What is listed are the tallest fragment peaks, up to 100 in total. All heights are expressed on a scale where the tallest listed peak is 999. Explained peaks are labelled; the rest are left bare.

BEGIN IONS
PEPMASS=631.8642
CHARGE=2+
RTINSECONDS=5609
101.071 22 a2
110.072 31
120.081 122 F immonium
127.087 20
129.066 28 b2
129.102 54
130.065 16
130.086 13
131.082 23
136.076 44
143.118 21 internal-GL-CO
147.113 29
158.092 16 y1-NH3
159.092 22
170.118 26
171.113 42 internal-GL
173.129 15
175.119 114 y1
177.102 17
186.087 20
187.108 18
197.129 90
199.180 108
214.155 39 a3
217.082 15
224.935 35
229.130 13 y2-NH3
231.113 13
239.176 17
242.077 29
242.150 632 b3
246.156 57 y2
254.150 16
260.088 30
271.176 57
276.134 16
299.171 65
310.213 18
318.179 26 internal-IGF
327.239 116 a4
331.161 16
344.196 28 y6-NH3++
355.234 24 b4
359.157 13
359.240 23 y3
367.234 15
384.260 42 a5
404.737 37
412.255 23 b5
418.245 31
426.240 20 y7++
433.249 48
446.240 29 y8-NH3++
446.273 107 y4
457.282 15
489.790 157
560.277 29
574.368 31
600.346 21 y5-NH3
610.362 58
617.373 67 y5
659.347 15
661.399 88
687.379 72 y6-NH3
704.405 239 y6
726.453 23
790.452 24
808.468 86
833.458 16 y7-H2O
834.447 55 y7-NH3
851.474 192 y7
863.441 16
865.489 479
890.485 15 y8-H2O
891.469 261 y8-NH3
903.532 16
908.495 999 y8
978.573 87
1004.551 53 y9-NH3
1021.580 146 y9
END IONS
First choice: AGLIGFSK[Carbamyl]SLAR
Assignment confidence: 90%
Modifications: carbamylation on K8 | Theoretical neutral mass: 1261.7143 Da | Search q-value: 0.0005 | Order taken from the database: A1-G2

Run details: Enzyme used for proteolysis: trypsin. Tandem mass spectra were obtained on Q Exactive HF by means of HCD fragmentation.